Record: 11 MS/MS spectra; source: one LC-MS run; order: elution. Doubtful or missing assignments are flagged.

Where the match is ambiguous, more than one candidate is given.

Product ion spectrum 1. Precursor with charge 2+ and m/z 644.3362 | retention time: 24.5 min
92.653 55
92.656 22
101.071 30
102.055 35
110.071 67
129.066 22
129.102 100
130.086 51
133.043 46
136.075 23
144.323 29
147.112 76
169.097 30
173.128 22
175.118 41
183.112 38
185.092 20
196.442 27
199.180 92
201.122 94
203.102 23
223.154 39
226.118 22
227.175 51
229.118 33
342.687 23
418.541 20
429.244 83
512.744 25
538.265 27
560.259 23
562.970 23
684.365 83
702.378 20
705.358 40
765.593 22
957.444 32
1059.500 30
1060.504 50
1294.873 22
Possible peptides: none found

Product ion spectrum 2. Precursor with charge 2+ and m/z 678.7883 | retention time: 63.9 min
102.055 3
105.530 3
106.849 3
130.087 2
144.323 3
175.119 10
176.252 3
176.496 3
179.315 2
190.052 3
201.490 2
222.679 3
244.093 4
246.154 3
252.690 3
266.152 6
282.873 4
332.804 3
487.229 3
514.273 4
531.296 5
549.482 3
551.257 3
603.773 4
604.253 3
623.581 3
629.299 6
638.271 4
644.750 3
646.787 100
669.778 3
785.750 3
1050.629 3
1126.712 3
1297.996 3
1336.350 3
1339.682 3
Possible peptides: no reliable match

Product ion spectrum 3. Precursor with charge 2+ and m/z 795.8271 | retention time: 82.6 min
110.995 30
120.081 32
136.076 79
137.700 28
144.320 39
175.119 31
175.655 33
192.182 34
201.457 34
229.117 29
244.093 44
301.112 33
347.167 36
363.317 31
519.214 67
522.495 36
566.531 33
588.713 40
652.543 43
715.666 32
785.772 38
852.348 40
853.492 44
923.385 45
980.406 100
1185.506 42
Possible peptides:
1. GGEYGFGAAFDGDGDR [0.90]
Mods: none; Mass error: +0.9 ppm; Explained intensity: 44%
Peak assignments: 175.119 is y1; 347.167 is y3; 519.214 is y5; 852.348 is y8; 923.385 is y9; 980.406 is y10; 244.093 is b3; 120.081 is immonium F; 136.076 is immonium Y

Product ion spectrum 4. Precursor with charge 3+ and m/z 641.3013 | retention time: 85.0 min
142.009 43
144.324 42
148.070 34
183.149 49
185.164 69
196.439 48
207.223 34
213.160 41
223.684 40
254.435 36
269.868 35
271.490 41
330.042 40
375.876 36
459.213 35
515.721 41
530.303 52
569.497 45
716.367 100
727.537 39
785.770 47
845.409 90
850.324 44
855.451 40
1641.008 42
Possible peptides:
1. FSVQNMC[+57.0215]PIEGEANVAR [0.60]
Peak assignments: 530.303 is y5; 716.367 is y7; 845.409 is y8; 850.324 is b7-NH3

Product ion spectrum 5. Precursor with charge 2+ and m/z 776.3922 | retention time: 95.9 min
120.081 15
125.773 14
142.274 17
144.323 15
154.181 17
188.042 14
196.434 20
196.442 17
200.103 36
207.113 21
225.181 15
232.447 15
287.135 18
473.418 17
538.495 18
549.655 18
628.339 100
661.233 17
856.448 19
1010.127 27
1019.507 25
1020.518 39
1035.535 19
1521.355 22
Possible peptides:
1. AQSFVYIDPENIR [0.90]
Mods: none; Mass error: -2.0 ppm; Explained intensity: 38%; Taxon: Sparus aurata
Peak assignments: 628.339 is y5; 856.448 is y7; 1019.507 is y8; 200.103 is b2; 287.135 is b3; 120.081 is immonium F

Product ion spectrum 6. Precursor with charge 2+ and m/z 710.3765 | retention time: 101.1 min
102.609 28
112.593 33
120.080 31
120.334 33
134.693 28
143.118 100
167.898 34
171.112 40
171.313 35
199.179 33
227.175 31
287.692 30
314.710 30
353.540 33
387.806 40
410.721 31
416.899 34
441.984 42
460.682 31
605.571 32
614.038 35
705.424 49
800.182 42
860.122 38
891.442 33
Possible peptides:
1. GLSDDNLVFLAQK [0.50]
Peak assignments: 705.424 is y6; 171.112 is b2; 143.118 is a2; 120.080 is immonium F

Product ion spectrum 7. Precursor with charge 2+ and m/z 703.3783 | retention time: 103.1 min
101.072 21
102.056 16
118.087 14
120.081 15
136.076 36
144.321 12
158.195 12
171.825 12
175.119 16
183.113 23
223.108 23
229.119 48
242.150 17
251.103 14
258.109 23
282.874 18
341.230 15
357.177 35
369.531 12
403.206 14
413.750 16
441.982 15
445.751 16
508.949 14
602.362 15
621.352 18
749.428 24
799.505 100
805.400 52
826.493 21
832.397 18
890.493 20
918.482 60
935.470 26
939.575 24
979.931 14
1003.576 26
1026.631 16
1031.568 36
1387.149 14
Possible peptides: no reliable match

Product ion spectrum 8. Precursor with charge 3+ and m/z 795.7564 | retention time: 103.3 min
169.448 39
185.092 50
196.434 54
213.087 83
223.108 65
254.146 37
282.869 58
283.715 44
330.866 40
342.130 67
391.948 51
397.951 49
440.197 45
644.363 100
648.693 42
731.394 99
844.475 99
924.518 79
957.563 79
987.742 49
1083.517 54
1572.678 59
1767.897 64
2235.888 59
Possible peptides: no peptide assigned

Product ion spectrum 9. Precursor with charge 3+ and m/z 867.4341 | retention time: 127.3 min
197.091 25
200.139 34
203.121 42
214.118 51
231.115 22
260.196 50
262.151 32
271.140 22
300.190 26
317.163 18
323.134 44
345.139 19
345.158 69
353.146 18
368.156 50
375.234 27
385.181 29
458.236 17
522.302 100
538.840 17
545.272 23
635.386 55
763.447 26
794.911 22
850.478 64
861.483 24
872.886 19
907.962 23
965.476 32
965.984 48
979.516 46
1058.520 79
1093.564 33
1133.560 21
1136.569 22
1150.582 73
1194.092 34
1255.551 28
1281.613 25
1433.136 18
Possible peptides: not identified
Part of the spectrum fits: MVNISEQFGPTDMGNESQIFISR (3+, m/z 867.41): 231.115 is b2; 262.151 is y2; 345.158 is b3; 375.234 is y3; 522.302 is y4; 545.272 is b5; 635.386 is y5; 763.447 is y6; 850.478 is y7; 979.516 is y8; 1093.564 is y9; 1150.582 is y10

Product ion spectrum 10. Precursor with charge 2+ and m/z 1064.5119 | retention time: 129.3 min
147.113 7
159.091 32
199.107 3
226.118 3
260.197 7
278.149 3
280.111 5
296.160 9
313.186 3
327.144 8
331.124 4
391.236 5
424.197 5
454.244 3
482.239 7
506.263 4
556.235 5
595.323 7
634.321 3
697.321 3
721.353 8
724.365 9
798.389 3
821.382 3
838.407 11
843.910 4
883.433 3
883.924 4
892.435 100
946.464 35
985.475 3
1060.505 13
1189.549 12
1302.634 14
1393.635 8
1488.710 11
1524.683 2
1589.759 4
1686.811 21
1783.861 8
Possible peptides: not identified

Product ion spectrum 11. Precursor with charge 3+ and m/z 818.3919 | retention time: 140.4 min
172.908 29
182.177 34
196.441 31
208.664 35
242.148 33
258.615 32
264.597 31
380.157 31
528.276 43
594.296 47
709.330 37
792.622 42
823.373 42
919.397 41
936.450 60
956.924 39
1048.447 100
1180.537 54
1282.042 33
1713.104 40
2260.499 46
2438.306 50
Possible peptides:
1. FSNHASFQEILNELNDYAGQR [0.90]
Mods: none; Mass error: +5.3 ppm; Explained intensity: 35%; Taxon: Sparus aurata
Peak assignments: 594.296 is y5; 709.330 is y6; 823.373 is y7; 936.450 is y8; 919.397 is b8; 1048.447 is b9

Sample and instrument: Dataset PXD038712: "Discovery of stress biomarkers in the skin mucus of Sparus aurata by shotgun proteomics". The sample analysed here came from Sparus aurata. Skin mucus diluted, solubilised with DTT/EDTA buffer, cleaned up with a 2D clean-up kit, SP3 preparation, trypsin/LysC digestion; nanoLC C18 (50 cm) on Q Exactive, positive DDA top-10 HCD. Digestion of the proteins employed trypsin. Acquisition instrument: Q Exactive.